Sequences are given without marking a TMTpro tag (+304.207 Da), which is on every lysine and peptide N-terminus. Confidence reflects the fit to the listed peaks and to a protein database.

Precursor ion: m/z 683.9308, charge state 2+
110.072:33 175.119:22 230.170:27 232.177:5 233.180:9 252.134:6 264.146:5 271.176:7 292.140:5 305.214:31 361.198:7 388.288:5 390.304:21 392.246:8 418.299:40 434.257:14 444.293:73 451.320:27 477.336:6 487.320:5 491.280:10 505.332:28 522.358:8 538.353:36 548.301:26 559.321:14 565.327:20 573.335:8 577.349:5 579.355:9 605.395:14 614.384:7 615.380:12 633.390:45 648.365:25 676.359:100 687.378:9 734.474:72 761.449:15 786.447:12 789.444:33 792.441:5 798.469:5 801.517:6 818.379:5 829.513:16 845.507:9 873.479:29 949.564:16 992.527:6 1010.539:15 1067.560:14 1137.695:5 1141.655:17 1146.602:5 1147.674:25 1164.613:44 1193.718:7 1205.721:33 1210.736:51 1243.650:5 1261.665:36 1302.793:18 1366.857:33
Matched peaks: y1 +K at 451.320 | y2 +S at 538.353 | y4 +PV at 734.474 | y6 +SQ at 949.564 | b1 +L at 418.299 | b2 +S at 505.332 | b3 +Q at 633.390 | b5 +PV at 829.513 | y5-NH3 at 845.507 | b2-H2O at 487.320 | b3-H2O at 615.380 | a1 at 390.304 | a2 at 477.336 | a3 at 605.395 | a5 at 801.517 | p at 1366.857 | tag ion at 305.214
Top candidate: LSQPVSK (confidence 98%)
Molecular formula: C49[13C]14H109N11[15N]4O17
Precursor error: -0.5 ppm
Explained intensity: 33%
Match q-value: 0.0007
Species: Homo sapiens
Order not shown by the fragments: P4-V5

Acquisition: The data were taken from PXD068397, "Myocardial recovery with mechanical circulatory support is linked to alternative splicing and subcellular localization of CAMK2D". In terms of species, the sample is from Homo sapiens. Proteins were proteolysed with trypsin. Which instrument? Q Exactive HF-X. These are deconvoluted peaks, so an ion of higher charge, the precursor included, can appear at its 1+ m/z.